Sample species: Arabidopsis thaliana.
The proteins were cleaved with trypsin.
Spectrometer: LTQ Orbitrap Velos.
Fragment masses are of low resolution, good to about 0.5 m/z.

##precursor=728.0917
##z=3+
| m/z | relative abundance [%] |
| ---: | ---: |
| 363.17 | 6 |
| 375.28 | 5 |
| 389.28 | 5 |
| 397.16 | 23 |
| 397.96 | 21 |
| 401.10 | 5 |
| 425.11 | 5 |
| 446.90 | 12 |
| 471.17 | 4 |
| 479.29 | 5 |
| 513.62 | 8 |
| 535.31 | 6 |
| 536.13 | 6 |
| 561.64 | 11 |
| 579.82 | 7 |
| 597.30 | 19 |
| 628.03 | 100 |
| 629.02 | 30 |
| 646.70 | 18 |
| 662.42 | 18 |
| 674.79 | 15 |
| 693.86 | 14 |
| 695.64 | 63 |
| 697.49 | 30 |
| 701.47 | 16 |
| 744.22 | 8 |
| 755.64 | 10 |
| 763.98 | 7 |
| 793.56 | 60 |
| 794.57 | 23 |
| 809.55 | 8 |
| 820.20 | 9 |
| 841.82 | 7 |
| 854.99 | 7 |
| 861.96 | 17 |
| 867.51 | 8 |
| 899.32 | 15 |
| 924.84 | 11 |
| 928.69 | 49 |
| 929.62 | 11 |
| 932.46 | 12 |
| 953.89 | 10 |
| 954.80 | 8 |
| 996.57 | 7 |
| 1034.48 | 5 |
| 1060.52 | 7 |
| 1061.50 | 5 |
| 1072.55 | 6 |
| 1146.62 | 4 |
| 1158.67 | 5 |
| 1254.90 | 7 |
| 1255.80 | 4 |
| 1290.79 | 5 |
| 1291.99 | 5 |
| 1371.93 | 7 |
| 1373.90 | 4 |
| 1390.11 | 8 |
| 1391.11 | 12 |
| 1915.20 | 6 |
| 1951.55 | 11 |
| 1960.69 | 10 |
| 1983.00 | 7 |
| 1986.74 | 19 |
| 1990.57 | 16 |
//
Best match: [+42.0106]-LYGVVLKLPPPAVPVTASYR
Conf.: 0.60
Not ruled out: LYGVVLK[+42.0106]LPPPAVPVTASYR [0.25]; something unlisted [0.15]
Measured neutral mass: 2181.253 Da
Peak annotations, taking the likeliest candidate:
y12(2+): 628.03
b13(2+): 695.64
y7: 793.56
b8: 928.69
y7 iso1: 794.57
y7(2+): 397.16
y5: 597.30
y18(2+): 932.46
y8(2+): 446.90
b8 iso1: 929.62
b14(2+): 744.22
b9(2+): 513.62
b13: 1390.11
y12: 1254.90
y10: 1060.52
b13-H2O: 1371.93
y16(2+): 854.99
y4-NH3: 479.29
y10 iso1: 1061.50
y3: 425.11
b12: 1290.79
y12 iso1: 1255.80